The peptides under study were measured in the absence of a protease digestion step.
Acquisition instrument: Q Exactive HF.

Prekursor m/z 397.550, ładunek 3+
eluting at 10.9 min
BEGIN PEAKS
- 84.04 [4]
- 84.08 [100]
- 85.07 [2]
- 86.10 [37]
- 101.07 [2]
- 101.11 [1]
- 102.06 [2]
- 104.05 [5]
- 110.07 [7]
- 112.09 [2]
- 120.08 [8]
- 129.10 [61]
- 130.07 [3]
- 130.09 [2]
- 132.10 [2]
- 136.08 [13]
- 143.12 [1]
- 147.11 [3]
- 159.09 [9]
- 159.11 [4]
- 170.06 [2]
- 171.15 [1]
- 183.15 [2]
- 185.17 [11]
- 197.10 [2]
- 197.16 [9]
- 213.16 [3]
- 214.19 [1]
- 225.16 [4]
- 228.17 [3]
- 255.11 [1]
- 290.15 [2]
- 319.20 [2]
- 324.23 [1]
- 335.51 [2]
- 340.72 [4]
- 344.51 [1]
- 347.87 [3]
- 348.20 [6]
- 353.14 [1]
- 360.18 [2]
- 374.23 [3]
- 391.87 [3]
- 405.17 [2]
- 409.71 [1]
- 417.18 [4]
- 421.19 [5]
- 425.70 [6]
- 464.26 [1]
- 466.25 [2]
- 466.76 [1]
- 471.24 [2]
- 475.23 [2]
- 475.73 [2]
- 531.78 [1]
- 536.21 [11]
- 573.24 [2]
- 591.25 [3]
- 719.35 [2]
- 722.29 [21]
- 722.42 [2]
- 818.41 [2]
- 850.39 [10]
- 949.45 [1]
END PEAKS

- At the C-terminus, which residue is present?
  Methionine (M)

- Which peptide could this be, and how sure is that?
  KIVKWDRDM
Match confidence: almost certain, 99%

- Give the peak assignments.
  421.19: y3 +RDM
536.21: y4 +D
722.29: y5 +W
850.39: y6 +K
425.70: y6++
949.45: y7 +V
475.23: y7++
531.78: y8++ +I
353.14: y5-NH3++
417.18: y6-NH3++
225.16: b2-NH3
324.23: b3-NH3
101.11: a1
214.19: a2
391.87: prec-NH3+++
573.24: int. WDRD
84.08: Imm-K-NH3
86.10: Imm-L/I
104.05: Imm-M
112.09: Imm-R-NH3
159.09: Imm-W
475.73: y7++ isotope

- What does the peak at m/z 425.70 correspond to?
  The peak at m/z 425.70 is the ion y6++, which here means the last 6 residues (KWDRDM), charge 2+.

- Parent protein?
  Beta-2-microglobulin (B2M, P61769), residues 111 to 119.

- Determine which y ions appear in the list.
  y3, y4, y5, y6, y7 and y8.